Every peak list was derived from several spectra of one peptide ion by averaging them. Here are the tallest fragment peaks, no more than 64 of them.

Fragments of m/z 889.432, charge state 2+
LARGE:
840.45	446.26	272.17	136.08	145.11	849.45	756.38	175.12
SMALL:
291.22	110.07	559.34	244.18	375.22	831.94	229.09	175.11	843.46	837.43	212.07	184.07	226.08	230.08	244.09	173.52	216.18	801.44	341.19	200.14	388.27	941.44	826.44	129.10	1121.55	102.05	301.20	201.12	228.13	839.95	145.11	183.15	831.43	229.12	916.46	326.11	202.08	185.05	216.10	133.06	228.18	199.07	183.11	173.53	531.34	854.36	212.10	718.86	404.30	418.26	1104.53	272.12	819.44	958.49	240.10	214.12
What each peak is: precursor-H3PO4++ (840.45), b3 (446.26), y2 (272.17), imm(Y) (136.08), whole tag (145.11), y1 (175.12), b4 (559.34), b1 (244.18), b2 (375.22), y7-H3PO4 (843.46), b6 (837.43), a1 (216.18), y3-H3PO4 (341.19), y7 (941.44), y9-H3PO4 (1121.55), a4 (531.34), y12-H3PO4++ (718.86), a3 (418.26), y8-H3PO4 (958.49)
Best match: [+144.1021]-VMALYDFQARS[+79.9663]PR (confidence 99%)
Modifications: an iTRAQ 4-plex tag on the N-terminus and phosphorylation on S11
Chemical formula: C73[13C]3H121N21[15N]O23PS
Bonds covered: 7 of 12
Order not shown by the fragments: Y5-D6, F7-S11

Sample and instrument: Sample: Plasmodium falciparum. Fragmentation type: HCD.